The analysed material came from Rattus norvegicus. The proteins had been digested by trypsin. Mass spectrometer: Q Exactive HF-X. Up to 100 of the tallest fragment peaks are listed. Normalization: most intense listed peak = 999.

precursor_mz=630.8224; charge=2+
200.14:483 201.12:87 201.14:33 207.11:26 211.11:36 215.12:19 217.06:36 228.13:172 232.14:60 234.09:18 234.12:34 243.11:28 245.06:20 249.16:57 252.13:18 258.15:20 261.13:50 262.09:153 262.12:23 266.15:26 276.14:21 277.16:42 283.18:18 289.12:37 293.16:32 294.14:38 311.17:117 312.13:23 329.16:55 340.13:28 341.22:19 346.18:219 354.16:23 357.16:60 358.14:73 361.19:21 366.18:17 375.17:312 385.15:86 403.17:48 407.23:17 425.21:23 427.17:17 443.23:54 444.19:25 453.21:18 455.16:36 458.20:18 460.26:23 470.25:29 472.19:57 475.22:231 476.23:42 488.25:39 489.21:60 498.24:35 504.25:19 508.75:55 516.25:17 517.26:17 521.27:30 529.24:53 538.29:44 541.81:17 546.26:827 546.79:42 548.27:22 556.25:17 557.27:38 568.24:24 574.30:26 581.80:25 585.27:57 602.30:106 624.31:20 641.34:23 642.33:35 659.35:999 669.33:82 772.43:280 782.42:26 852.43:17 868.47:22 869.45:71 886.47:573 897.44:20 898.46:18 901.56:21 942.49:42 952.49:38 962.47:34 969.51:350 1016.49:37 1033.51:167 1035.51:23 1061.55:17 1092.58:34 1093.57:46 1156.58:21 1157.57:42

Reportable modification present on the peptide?
Yes. Modification list: oxidation on M3.

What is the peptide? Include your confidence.
#1 NLM(ox)NLLAENGR (99%)

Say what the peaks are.
200.14 = a2, 211.11 = b2-17, 228.13 = b2, 232.14 = y2, 311.17 = b3-64, 329.16 = y3-17, 341.22 = int NLL, 346.18 = y3, 357.16 = b3-18, 358.14 = b3-17, 375.17 = b3, 458.20 = y4-17, 472.19 = b4-17, 475.22 = y4, 488.25 = int LM(ox)NL, 489.21 = b4, 508.75 = y9-17^2, 517.26 = y9^2, 529.24 = y5-17, 546.26 = y5, 574.30 = a5, 585.27 = b5-17, 602.30 = b5, 641.34 = y6-18, 642.33 = y6-17, 659.35 = y6, 772.43 = y7, 868.47 = y8-18, 869.45 = y8-17, 886.47 = y8, 897.44 = b8-18, 969.51 = y9-64, 1016.49 = y9-17, 1033.51 = y9

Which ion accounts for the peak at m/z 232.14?
The peak at m/z 232.14 comes from y2, that is, the last 2 residues (GR), charge 1+.

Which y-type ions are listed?
y2, y3, y4, y5, y6, y7, y8 and y9.

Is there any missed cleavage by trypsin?
There are none.